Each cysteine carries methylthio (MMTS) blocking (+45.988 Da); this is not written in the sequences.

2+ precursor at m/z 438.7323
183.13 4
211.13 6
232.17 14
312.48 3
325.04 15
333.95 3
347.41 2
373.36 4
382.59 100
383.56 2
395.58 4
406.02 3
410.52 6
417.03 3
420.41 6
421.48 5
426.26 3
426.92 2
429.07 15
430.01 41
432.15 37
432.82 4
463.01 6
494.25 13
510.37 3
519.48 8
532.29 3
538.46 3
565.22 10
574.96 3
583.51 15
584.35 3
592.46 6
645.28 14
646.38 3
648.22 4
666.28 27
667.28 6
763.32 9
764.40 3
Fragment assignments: 232.17 is y2, 494.25 is y4, 565.22 is y5, 666.28 is y6, 763.32 is y7, 382.59 is y7++, 211.13 is b2, 645.28 is b6, 648.22 is y6-H2O, 183.13 is a2, 430.01 is prec-H2O++, 646.38 is b6 isotope, 667.28 is y6 isotope, 764.40 is y7 isotope
First choice: IPTAFDGR [0.99]
PTMs: none | Chemical formula: C39H61N11O12 | Calculated monoisotopic mass: 875.4501 Da | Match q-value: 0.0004 | Precursor neutral mass: 875.450 Da

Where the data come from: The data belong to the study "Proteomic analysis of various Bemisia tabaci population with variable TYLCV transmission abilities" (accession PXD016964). This sample is of Bemisia tabaci origin. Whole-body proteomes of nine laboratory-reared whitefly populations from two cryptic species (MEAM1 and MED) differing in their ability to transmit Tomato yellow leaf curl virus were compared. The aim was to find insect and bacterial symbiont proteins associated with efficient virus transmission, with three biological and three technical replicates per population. Sample conditions: material: whole adult insects; medium: cotton seedlings. Protein cleavage by trypsin. The data come from LTQ Orbitrap Velos. Fragment masses are of low resolution, good to about 0.5 m/z.